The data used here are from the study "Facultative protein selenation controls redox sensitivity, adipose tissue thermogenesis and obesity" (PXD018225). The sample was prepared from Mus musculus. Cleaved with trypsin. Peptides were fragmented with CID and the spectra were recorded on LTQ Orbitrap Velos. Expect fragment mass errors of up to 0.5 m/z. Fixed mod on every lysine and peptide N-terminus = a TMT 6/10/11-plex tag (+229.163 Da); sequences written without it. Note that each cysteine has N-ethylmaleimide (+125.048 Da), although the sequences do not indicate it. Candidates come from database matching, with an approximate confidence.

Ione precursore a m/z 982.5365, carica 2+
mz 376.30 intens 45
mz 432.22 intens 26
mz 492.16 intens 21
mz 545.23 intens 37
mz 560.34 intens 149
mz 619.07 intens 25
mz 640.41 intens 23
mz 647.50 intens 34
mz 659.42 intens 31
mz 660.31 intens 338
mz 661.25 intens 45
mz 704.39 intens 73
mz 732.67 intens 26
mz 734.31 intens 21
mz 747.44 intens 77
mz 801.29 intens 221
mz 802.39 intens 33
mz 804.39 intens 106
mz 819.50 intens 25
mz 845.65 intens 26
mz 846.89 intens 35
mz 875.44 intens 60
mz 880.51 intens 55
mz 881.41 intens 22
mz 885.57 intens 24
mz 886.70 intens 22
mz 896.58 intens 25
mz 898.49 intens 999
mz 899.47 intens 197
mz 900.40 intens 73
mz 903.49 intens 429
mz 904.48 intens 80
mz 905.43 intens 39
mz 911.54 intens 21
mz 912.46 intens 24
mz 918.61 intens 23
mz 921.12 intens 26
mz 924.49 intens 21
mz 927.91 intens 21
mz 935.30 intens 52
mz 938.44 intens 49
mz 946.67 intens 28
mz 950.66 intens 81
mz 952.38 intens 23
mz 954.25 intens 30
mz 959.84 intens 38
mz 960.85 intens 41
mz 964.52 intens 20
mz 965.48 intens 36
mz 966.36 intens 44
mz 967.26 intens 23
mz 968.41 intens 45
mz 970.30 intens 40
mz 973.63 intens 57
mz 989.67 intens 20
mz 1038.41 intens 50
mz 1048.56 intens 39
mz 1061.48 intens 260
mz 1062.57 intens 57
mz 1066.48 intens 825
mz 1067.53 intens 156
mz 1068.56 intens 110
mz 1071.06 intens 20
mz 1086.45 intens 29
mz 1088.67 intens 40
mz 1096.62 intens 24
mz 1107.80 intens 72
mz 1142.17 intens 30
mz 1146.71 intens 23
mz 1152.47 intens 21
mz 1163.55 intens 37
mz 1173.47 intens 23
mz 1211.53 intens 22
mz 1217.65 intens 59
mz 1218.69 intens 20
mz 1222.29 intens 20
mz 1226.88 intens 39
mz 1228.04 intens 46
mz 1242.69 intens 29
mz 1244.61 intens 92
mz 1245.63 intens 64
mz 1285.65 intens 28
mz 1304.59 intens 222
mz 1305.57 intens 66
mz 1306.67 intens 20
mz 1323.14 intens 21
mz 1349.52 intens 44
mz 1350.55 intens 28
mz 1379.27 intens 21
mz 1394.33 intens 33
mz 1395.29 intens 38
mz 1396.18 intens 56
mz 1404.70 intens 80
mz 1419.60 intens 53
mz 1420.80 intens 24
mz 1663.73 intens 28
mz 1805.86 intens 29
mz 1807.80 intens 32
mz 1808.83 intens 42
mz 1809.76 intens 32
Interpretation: AMLDSGVYPPGSPSK (confidence 99%)
Mods: only the fixed ones
Formula: C82[13C]8H144N18[15N]2O26S
Theoretical neutral mass: 1963.0490 Da
Precursor mass error: +4.8 ppm
Share of listed intensity explained: 66%
Cleavages seen: 12 of 14
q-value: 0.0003
Source protein: SNARE-associated protein Snapin (Snapin, Q9Z266)
Order taken from the database: A1-M2, P13-S14
Fragment ions: y1+ (376.30); b2+ (432.22); b3+ (545.23); y3+ (560.34); y4+ (647.50); b4+ (660.31); b4+ isotope (661.25); y5+ (704.39); b5+ (747.44); y6+ (801.29); y6+ isotope (802.39); b6+ (804.39); a7+ (875.44); y7-H2O+ (880.51); y7+ (898.49); y7+ isotope (899.47); b7+ (903.49); b7+ isotope (904.48); b8-H2O+ (1048.56); y8+ (1061.48); y8+ isotope (1062.57); b8+ (1066.48); b8+ isotope (1067.53); b9+ (1163.55); y10+ (1217.65); y10+ isotope (1218.69); b10-H2O+ (1242.69); y11+ (1304.59); y11+ isotope (1305.57); b12+ (1404.70)